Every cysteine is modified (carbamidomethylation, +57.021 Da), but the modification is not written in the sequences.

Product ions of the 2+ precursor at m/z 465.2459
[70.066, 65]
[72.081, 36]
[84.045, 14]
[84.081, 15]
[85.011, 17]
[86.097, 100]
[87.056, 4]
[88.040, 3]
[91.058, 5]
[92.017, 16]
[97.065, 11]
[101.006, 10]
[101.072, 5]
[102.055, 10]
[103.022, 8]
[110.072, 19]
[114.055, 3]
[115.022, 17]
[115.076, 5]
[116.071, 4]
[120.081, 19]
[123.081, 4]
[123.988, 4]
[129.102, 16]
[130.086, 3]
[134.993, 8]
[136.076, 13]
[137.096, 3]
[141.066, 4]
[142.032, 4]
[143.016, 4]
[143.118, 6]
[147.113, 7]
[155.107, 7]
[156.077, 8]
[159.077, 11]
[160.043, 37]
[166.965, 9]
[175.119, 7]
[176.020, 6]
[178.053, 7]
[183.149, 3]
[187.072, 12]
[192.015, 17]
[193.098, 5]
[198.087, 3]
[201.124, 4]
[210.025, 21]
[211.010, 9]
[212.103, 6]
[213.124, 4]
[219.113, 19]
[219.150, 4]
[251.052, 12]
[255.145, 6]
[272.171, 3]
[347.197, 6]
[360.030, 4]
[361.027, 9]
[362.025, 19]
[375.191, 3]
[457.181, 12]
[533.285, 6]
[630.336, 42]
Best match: GEIPNFPR (0.60)
Observed mass: 928.477 Da
What each peak is:
imm. L/I	86.097
imm. P	70.066
y5	630.336
imm. F	120.081
imm. E-H2O	84.045
b2	187.072
a2	159.077
imm. E	102.055
y1	175.119
y4	533.285
y2-NH3	255.145
imm. N	87.056
y2	272.171

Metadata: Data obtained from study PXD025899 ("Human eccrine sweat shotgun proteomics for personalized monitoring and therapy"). This sample is of Homo sapiens origin. Proteins were proteolysed with trypsin. Instrument = Q Exactive Plus. Charge deconvolution was applied to those fragments whose charge was readable.